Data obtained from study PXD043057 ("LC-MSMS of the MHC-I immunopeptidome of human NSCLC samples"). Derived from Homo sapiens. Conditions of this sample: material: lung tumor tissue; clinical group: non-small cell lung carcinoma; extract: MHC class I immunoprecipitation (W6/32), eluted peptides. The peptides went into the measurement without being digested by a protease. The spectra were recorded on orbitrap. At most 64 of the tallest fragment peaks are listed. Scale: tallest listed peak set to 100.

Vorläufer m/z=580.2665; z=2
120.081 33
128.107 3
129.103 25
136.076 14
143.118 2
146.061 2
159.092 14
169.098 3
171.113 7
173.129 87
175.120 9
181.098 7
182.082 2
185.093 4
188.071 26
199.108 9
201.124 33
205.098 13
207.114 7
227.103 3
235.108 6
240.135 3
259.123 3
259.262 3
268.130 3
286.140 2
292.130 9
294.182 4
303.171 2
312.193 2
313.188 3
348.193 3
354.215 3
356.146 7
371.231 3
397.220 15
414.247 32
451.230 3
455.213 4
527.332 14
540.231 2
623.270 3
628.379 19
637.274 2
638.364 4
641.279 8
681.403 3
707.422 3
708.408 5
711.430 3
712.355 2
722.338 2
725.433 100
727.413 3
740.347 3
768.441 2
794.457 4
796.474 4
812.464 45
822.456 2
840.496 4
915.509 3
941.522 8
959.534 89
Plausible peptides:
1. TPSPEEVQSW (prob. 90%)
Modified residues: none | Error: -0.8 ppm | Backbone bonds with an ion: 6 of 9 | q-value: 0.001 | Source protein: Regulator of G-protein signaling 19 (RGS19, P49795) | Observed mass: 1158.518 Da | Residues the ladder does not order: T1-P2, P4-E6
Annotated peaks: 159.092 imm(W); 205.098 y1; 292.130 y2; 199.108 b2; 641.279 b6; 181.098 b2-H2O; 171.113 a2; 623.270 b6-H2O; 268.130 b3-H2O; 740.347 b7; 286.140 b3; 712.355 a7; 722.338 b7-H2O